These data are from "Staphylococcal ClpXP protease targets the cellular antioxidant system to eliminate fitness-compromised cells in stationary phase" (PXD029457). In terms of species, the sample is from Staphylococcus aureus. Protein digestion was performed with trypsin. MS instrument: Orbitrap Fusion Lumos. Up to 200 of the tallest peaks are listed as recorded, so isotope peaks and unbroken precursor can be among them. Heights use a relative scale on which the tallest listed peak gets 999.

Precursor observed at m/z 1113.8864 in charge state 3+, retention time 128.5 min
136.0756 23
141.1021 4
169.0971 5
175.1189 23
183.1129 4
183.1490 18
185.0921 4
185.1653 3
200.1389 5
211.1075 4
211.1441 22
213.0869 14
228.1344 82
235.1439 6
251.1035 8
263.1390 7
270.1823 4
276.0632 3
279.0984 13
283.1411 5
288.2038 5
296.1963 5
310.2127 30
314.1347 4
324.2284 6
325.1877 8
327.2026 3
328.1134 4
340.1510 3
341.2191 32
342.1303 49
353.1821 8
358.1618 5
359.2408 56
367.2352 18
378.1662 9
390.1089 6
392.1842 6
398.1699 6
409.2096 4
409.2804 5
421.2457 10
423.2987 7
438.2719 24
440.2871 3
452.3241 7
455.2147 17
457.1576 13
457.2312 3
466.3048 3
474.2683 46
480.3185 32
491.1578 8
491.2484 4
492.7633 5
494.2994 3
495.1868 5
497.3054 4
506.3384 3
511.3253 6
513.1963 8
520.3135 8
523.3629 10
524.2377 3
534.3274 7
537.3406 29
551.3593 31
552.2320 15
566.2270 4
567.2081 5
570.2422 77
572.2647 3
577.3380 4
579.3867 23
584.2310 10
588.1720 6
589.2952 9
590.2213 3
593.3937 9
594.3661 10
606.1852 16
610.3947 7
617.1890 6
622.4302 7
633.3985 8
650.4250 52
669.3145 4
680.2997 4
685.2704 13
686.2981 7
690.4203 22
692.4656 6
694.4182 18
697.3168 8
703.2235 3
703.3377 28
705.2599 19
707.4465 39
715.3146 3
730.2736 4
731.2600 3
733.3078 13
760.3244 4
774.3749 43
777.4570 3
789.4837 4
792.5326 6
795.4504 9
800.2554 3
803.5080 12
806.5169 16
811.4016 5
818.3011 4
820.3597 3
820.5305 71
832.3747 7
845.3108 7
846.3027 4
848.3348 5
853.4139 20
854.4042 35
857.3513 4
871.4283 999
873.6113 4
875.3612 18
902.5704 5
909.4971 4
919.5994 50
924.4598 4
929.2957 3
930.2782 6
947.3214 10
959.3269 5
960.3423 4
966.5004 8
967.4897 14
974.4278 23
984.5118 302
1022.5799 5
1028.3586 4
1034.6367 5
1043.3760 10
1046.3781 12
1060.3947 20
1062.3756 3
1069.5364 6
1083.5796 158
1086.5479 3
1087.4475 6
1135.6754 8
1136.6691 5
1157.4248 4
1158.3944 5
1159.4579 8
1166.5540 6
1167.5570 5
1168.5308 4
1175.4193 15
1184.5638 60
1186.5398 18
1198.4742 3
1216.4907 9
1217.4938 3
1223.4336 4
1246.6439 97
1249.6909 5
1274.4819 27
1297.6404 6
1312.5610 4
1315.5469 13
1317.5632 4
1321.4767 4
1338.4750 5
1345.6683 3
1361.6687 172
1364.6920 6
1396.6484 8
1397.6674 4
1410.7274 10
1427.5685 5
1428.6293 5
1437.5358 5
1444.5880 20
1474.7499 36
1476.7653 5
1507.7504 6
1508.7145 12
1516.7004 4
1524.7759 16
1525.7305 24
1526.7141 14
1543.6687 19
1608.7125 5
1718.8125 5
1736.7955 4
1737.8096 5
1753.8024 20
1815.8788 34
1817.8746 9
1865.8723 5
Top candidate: LNIPIVGIVDTNC[Carbamidomethyl]DPDEIDYVIPANDDAIR (confidence 0.99)
Chemical formula: C145H231N37O51S
Intensity explained: 77%
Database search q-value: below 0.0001
Protein match: Small ribosomal subunit protein uS2 (rpsB, P66543)
Protein positions: 179-208
Order taken from the database: L1-N2, D10-T11, N12-D14, D16-E17
Annotated peaks: 136.0756: immonium Y; 141.1021: int PA-CO; 169.0971: int PA; 175.1189: y1; 183.1490: int IP-CO; 185.0921: int DP-CO; 200.1389: a2; 211.1075: b2-NH3; 211.1441: int IP; 213.0869: int DP; 228.1344: b2; 235.1439: int YV-CO; 251.1035: int DY-CO; 263.1390: int YV; 270.1823: int IVG; 276.0632: int C[Carbamidomethyl]D; 279.0984: int DY; 283.1411: int PAN; 288.2038: y2; 310.2127: int PIV; 324.2284: int IPI; 325.1877: int NIP; 328.1134: int DPD; 340.1510: int DEI-H2O; 341.2191: b3; 342.1303: int PDE; 358.1618: int DEI; 359.2408: y3; 367.2352: int PIVG; 378.1662: int DYV; 390.1089: int NC[Carbamidomethyl]D; 392.1842: int IDY; 398.1699: int PAND; 421.2457: b4-NH3; 423.2987: int IPIV; 438.2719: b4; 455.2147: int PDEI; 457.1576: int DPDE; 474.2683: y4; 480.3185: int PIVGI; 491.1578: int DTNC[Carbamidomethyl]; 491.2484: int IDYV; 492.7633: y9 2+; 513.1963: int PANDD; 523.3629: a5; 534.3274: b5-NH3; 551.3593: b5; 570.2422: int PDEID; 572.2647: y5-NH3; 579.3867: int PIVGIV; 584.2310: int PANDDA; 589.2952: y5; 622.4302: a6; 633.3985: b6-NH3; 650.4250: b6; 690.4203: b7-NH3; 703.3377: y6; 707.4465: b7; 733.3078: int PDEIDY; 774.3749: y7; 792.5326: a8; 803.5080: b8-NH3; 820.5305: b8; 853.4139: y8-H2O; 854.4042: y8-NH3; 871.4283: y8; 902.5704: b9-NH3; 919.5994: b9; 966.5004: y9-H2O; 967.4897: y9-NH3; 984.5118: y9; 1083.5796: y10; 1135.6754: b11; 1136.6691: b11 13C; 1246.6439: y11; 1361.6687: y12; 1474.7499: y13; 1507.7504: b14-NH3; 1524.7759: b14; 1718.8125: y15; 1815.8788: y16